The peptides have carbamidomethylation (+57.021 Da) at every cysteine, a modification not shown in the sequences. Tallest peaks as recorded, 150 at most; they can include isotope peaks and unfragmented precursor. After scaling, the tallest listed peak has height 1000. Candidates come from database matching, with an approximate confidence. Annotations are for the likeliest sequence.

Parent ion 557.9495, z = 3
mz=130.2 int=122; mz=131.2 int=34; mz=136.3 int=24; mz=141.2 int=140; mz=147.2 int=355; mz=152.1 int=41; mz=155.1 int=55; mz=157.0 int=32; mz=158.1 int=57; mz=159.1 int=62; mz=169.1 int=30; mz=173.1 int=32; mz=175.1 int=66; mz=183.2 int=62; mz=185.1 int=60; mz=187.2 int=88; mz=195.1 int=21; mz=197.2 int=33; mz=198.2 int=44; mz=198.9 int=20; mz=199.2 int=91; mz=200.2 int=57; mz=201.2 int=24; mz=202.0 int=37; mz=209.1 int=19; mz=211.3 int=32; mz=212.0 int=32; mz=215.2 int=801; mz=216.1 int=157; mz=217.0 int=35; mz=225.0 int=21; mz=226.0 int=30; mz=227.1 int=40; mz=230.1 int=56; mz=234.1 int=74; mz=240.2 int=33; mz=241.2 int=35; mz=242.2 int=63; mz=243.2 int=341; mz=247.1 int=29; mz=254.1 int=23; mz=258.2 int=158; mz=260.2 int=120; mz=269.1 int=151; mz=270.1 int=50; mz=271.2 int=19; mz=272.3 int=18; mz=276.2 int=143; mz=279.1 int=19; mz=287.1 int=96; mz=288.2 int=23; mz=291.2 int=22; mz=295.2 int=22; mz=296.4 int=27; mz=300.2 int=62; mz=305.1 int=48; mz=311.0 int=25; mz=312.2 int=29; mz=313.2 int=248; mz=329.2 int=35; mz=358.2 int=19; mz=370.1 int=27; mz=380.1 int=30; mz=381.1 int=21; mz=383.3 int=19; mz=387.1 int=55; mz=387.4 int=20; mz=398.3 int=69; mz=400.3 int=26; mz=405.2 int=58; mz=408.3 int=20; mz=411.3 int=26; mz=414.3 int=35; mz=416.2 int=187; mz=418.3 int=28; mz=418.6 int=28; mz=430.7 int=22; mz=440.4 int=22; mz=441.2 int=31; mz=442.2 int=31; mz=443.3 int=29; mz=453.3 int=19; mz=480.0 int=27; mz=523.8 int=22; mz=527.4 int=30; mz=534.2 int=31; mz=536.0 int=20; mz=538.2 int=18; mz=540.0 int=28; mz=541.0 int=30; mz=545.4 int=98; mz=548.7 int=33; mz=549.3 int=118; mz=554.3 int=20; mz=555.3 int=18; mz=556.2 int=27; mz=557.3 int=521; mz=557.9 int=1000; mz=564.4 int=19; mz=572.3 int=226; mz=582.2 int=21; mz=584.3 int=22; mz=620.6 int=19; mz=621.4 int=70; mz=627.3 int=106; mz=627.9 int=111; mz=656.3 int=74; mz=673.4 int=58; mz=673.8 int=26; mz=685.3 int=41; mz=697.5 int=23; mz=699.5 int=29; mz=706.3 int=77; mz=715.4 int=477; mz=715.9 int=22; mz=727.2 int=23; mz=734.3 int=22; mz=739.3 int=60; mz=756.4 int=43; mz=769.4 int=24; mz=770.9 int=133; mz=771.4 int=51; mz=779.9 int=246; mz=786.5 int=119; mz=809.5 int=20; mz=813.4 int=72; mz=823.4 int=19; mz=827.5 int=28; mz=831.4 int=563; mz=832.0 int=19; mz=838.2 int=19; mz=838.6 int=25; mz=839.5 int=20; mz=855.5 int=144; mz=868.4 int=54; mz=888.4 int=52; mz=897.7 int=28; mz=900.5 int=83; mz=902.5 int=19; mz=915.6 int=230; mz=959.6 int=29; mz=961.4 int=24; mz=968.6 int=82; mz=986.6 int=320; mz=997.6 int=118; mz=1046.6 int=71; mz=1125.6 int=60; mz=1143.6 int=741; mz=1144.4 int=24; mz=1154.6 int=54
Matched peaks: 147.2 -> y1 | 215.2 -> a2 | 243.2 -> b2 | 258.2 -> y2-H2O | 276.2 -> y2 | 300.2 -> b3 | 383.3 -> b4-H2O | 405.2 -> y3 | 416.2 -> y7++ | 534.2 -> y4 | 572.3 -> y10++ | 621.4 -> y5 | 627.3 -> y11-H2O++ | 715.4 -> y13++ | 770.9 -> y14-H2O++ | 779.9 -> y14++ | 831.4 -> y7 | 959.6 -> y8 | 1046.6 -> y9 | 1143.6 -> y10 | 1144.4 -> y10 isotope
First choice: LEGTQPSKPLSEEEK (prob. 99%)
Molecular formula: C71H118N18O28 | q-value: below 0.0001 | Protein match: Uncharacterized protein (AB1Y20_011270, A0AB34IP31) | Location: 338-352 | Taxon: Prymnesium parvum

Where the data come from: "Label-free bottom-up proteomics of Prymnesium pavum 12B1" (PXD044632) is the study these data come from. Derived from Prymnesium parvum. Experimental condition: strain: 12B1; material: lyophilized cell pellet; extract: tryptic peptides (urea/SDS lysate). Protease for the digest: trypsin. Fragmentation: HCD; instrument: Orbitrap Fusion. Fragment m/z values are accurate only to about 0.5.